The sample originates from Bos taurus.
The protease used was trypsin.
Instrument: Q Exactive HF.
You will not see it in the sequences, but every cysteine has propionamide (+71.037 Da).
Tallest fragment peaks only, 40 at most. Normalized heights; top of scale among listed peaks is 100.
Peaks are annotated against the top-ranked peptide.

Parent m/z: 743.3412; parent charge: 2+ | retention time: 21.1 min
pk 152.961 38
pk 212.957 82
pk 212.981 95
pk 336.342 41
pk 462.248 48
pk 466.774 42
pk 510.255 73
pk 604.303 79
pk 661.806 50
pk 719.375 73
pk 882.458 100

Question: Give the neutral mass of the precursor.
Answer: Neutral mass: 1484.668 Da; formula: (m/z − 1.00728) × 2.

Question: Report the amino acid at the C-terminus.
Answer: Arginine (R)

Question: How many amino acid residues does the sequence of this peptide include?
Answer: Residue count: 11.

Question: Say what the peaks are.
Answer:
882.458 → y6
604.303 → y9++
719.375 → y5
510.255 → y7++
661.806 → y10++
462.248 → y3

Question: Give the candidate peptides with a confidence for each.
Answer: YDSTHYKETWR
Conf.: secure

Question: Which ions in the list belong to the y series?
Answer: y3, y5, y6, y7, y9 and y10.

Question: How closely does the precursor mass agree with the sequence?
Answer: The calculated m/z is 743.3415, so the error is -0.4 ppm.

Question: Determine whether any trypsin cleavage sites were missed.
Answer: 1, located after K7.